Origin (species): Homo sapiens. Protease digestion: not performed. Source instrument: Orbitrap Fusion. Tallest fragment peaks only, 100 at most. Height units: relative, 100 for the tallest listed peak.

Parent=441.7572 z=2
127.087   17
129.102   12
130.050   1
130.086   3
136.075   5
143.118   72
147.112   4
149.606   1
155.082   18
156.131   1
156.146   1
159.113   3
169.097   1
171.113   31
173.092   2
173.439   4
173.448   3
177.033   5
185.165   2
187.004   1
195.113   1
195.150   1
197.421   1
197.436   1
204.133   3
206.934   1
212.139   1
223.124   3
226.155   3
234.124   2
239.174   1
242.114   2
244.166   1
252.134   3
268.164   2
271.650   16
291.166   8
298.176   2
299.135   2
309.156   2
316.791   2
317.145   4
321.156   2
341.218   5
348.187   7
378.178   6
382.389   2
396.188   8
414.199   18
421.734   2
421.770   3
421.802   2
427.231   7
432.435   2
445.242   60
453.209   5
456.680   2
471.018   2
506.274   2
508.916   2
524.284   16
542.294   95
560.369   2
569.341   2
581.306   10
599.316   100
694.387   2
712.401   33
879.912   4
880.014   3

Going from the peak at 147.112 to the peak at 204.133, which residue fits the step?
The residue mass of glycine (G) is 57.021, which matches the gap of 57.021.

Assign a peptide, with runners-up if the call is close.
AVIGPPGSGK (99%)

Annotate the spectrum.
- 599.316: y7
- 542.294: y6
- 143.118: a2
- 445.242: y5
- 712.401: y8
- 171.113: b2
- 155.082: int. GP
- 127.087: int. GP-CO
- 271.650: y6++
- 524.284: y6-H2O
- 129.102: y1-H2O
- 581.306: y7-H2O
- 291.166: y3
- 396.188: int. PPGSG
- 348.187: y4
- 427.231: y5-H2O
- 341.218: b4
- 147.112: y1
- 204.133: y2
- 252.134: int. GPP
- 130.086: y1-NH3
- 223.124: y5++
- 268.164: int. IGP
- 299.135: int. PGSG
- 694.387: y8-H2O
- 242.114: int. PGS
- 309.156: int. GPPG
- 195.113: int. PP

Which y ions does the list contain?
y1, y2, y3, y4, y5, y6, y7 and y8.

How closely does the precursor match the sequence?
Taking 441.7558 as the calculated m/z, the error equals +3.1 ppm.

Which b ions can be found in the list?
b2 and b4.

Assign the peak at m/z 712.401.
At m/z 712.401: y8, corresponding to the last 8 residues (IGPPGSGK), charge 1+.